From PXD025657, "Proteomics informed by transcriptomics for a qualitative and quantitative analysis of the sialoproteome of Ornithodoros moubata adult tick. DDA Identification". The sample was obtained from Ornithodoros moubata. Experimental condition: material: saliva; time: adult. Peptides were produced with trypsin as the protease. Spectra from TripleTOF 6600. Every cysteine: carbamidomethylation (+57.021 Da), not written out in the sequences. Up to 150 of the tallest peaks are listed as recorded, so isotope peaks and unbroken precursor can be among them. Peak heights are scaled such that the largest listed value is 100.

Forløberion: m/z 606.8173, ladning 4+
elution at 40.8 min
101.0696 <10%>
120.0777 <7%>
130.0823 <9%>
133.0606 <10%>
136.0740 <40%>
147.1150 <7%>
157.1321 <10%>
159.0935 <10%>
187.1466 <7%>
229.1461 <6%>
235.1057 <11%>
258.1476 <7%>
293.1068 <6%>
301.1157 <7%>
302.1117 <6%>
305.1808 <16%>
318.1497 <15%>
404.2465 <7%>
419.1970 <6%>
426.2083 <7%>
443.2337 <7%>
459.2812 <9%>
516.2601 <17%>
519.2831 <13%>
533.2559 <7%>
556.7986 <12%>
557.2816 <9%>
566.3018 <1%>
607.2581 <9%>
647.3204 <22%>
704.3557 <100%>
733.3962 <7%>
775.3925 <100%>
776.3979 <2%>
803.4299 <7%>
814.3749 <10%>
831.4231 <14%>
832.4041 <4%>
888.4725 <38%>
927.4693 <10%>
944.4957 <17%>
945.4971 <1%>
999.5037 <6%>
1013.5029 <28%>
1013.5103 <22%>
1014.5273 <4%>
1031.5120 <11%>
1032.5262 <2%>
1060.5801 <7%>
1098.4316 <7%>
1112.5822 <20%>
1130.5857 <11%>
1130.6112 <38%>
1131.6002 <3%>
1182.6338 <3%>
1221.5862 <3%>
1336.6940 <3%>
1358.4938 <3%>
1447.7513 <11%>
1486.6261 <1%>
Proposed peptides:
1. NPSPHNLALSVYATALAGQDVSAK | confident, 99%
Modifications: none
Formula: C106H170N30O35
Precursor mass error: -1.8 ppm
Matched intensity: 69%
Observed mass: 2423.240 Da
Peak assignments: y_1+ = 147.1150; y_3+ = 305.1808; y_4+ = 404.2465; y_5+ = 519.2831; y_7+ = 704.3557; y_8+ = 775.3925; y_9+ = 888.4725; y_11+ = 1060.5801; y_12++ = 566.3018; b_5+ = 533.2559; b_8+ = 831.4231; b_9+ = 944.4957; b_10+ = 1031.5120; b_10++ = 516.2601; b_11+ = 1130.5857; b_12++ = 647.3204; b_8-NH3+ = 814.3749; b_9-NH3+ = 927.4693; b_10-H2O+ = 1013.5103; b_11-H2O+ = 1112.5822; b_11-H2O++ = 556.7986; b_11-NH3++ = 557.2816; b_14-H2O+ = 1447.7513; int. YA = 235.1057; int. GQD = 301.1157; Imm-Q = 101.0696; Imm-Y = 136.0740; y_8+ 13C = 776.3979; b_9+ 13C = 945.4971